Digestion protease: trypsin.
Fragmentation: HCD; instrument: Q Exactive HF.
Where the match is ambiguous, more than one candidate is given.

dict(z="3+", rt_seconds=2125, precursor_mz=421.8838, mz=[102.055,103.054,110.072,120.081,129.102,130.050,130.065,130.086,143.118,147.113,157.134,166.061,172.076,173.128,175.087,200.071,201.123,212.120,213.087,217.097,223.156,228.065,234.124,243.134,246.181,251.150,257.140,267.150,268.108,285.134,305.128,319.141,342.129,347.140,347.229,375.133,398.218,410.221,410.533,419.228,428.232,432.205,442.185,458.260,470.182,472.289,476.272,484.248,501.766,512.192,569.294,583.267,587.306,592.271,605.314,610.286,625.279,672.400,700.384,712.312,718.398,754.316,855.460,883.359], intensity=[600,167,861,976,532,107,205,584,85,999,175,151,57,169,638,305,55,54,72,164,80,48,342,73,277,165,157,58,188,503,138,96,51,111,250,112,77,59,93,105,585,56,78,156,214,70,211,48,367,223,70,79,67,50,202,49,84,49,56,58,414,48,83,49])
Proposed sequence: NFFHLEETVK
Conf.: 0.99
Modifications: none | Calculated monoisotopic mass: 1262.6295 Da | Precursor error: +0.0 ppm | Share of listed intensity explained: 68% | Backbone bonds with an ion: 8 of 9 | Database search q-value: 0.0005 | Measured neutral mass: 1262.630 Da
What each peak is: 102.055 = Imm-E; 110.072 = Imm-H; 120.081 = Imm-F; 129.102 = y1-H2O; 130.086 = y1-NH3; 147.113 = y1; 173.128 = internal-TV-CO; 201.123 = internal-TV; 223.156 = internal-HL-CO; 234.124 = a2; 243.134 = internal-LE; 246.181 = y2; 251.150 = internal-HL; 257.140 = internal-FH-CO; 285.134 = internal-FH; 347.229 = y3; 398.218 = internal-FHL; 419.228 = y7-H2O(2+); 428.232 = y7(2+); 432.205 = internal-FFH; 458.260 = y4-H2O; 476.272 = y4; 501.766 = y8(2+); 587.306 = y5-H2O; 605.314 = y5; 700.384 = y6-H2O; 718.398 = y6; 855.460 = y7